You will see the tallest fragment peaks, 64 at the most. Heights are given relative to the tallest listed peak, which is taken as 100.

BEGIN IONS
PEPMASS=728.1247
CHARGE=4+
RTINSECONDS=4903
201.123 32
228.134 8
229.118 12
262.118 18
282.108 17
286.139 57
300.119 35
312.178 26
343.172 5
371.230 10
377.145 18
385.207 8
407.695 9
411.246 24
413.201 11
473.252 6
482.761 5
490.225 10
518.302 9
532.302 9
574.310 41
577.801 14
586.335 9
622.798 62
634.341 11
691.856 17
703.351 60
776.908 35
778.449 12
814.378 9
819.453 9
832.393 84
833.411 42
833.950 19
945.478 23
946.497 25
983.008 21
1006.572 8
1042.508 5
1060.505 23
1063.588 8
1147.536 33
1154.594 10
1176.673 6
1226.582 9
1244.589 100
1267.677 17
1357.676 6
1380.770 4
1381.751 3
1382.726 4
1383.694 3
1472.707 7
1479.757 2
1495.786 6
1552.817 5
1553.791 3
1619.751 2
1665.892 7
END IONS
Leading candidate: GLDISNVKHVINFDLPSDIEEYVHR
Reliability: 99%
Modified residues: none
Calculated monoisotopic mass: 2908.4719 Da
Bond coverage: 15 of 24
Neutral mass: 2908.470 Da
Annotation: y10 = 1244.589, y6 = 832.393, y10²⁺ = 622.798, y5 = 703.351, b3 = 286.139, y4 = 574.310, internal PSD = 300.119, b14²⁺ = 776.908, y9 = 1147.536, internal IS = 201.123, y2 = 312.178, y3 = 411.246, y8 = 1060.505, y7 = 945.478, b18²⁺ = 983.008, internal NFD = 377.145, internal NF = 262.118, internal PSD-H2O = 282.108, internal LD = 229.118, internal DLPS = 413.201, internal INFD = 490.225, b10²⁺ = 532.302, y6-H2O = 814.378, y10-H2O = 1226.582, y6-H2O²⁺ = 407.695, b10 = 1063.588, internal IN = 228.134, b15 = 1665.892, y12 = 1472.707, y11 = 1357.676, b11 = 1176.673, b9²⁺ = 482.761, y5-H2O²⁺ = 343.172, b14 = 1552.817

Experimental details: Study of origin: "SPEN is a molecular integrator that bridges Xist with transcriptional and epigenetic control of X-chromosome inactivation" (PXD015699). The sample analysed here came from Mus musculus. Sample details: material: nuclear extract; extract: GFP-trap immunoprecipitate. The peptides come from proteins digested with trypsin. Spectra from Q Exactive HF-X, fragmentation method HCD.